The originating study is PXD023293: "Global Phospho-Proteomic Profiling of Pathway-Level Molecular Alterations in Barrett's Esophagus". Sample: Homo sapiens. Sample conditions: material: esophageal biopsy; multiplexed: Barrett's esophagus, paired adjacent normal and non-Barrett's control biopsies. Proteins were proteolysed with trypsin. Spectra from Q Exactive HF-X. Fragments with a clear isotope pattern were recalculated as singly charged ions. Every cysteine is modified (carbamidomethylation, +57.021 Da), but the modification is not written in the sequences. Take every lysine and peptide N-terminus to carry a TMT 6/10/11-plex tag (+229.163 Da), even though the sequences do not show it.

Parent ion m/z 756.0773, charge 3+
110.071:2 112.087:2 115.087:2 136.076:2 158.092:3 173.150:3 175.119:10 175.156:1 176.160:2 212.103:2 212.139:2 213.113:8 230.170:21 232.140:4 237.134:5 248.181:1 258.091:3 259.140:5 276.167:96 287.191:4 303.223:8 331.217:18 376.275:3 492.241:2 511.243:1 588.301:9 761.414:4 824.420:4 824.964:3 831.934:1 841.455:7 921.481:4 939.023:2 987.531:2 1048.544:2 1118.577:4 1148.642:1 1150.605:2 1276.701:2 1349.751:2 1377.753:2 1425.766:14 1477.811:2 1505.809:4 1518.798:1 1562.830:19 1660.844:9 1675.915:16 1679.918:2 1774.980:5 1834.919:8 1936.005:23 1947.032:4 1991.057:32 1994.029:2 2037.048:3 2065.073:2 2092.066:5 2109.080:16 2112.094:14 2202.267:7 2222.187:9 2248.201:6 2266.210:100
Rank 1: TPCPRPPLAGTQGLVTDTR (prob. 0.99)
Modified residues: only the fixed ones
Elemental formula: C94[13C]4H165N28[15N]O30S
Cleavages seen: 12 of 18
Source protein: Protein Shroom3 (SHROOM3, Q8TF72)
Taxon: Homo sapiens
Precursor neutral mass: 2265.210 Da
Labelled peaks: 175.119: y1+ +R, 276.167: y2+ +T, 492.241: y4+ +TD, 761.414: y7+ +GLV, 1118.577: y11+, 1425.766: y14+ +PPL, 1936.005: y18+, 331.217: b1+ +T, 588.301: b3+ +PC, 841.455: b5+ +PR, 1148.642: b8+ +PPL, 1276.701: b10+ +AG, 1377.753: b11+ +T, 1505.809: b12+ +Q, 1562.830: b13+ +G, 1675.915: b14+ +L, 1774.980: b15+ +V, 1991.057: b17+ +TD, 158.092: y1-NH3+, 259.140: y2-NH3+, 921.481: b6-NH3+, 303.223: a1+, 1349.751: a11+, 1477.811: a12+, 2266.210: p+, 258.091: int. PC, 511.243: int. PCPR, 112.087: imm(R-NH3), 230.170: intact tag